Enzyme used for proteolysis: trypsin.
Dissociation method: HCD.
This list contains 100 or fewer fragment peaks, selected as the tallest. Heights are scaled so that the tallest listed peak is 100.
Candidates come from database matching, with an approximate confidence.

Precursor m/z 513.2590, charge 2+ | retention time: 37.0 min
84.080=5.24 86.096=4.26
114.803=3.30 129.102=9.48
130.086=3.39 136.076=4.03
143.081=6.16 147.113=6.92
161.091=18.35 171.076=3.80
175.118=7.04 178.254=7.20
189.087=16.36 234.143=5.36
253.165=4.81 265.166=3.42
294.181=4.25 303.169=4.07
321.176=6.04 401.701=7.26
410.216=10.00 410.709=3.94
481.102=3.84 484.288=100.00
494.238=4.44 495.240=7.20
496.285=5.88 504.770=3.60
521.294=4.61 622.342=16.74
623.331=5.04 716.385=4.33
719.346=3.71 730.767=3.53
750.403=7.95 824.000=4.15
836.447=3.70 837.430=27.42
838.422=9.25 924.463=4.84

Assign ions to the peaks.
imm K-NH3 = 84.080 | imm L/I = 86.096 | y1-H2O = 129.102 | y1-NH3 = 130.086 | y1 = 147.113 | a2 = 161.091 | b2-H2O = 171.076 | b2 = 189.087 | y2 = 234.143 | y3-H2O = 303.169 | y3 = 321.176 | y8-H2O²⁺ = 410.216 | y8-NH3²⁺ = 410.709 | y5 = 521.294 | y6 = 622.342 | y7 = 750.403 | y8 = 837.430 | y9 = 924.463

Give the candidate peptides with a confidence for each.
1) TSSQTSLSSK (99%)

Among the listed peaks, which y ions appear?
y1, y2, y3, y5, y6, y7, y8 and y9.

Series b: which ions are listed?
b2.

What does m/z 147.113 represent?
The peak at m/z 147.113 is assigned to y1, which represents the last residue (K), charge 1+.